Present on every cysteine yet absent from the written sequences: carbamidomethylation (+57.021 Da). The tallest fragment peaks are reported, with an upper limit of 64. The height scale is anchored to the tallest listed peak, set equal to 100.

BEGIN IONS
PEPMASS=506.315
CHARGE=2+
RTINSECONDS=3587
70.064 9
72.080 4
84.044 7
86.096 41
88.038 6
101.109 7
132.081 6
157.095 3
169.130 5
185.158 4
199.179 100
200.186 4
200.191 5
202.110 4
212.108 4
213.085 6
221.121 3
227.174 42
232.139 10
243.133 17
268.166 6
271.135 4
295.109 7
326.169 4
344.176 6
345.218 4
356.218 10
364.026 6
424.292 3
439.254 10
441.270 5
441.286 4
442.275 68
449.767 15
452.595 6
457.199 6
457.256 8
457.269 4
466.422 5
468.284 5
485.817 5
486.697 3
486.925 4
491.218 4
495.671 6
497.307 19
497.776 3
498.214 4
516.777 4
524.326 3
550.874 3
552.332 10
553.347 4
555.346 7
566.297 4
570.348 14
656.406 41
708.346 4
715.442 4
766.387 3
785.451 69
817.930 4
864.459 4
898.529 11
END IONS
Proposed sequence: ILETIPLGR (confidence 0.99)
Modifications: none
Theoretical neutral mass: 1010.6124 Da
Intensity explained: 71%
Bonds covered: 7 of 8
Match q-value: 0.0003
Protein: 3-oxoacyl-[acyl-carrier-protein] reductase (L484_006908, W9RYU2)
Residues: 276-284
Neutral mass: 1010.615 Da
Order taken from the database: G8-R9
Assigned peaks:
232.139 y2
345.218 y3
442.275 y4
656.406 y6
785.451 y7
898.529 y8
449.767 y8++
227.174 b2
356.218 b3
457.269 b4
570.348 b5
439.254 b4-H2O
552.332 b5-H2O
199.179 a2
497.307 parent-H2O++
243.133 int(LE)
268.166 int(PLG)
70.064 immonium P
84.044 immonium E-H2O
86.096 immonium L/I

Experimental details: Sample from Morus alba. Sample details: material: suspension culture cells; extract: total protein, phenol extraction, tryptic digest. The digesting enzyme was trypsin. Mass spectrometer: 6550 iFunnel Q-TOF LC/MS. Fragmentation method: CID.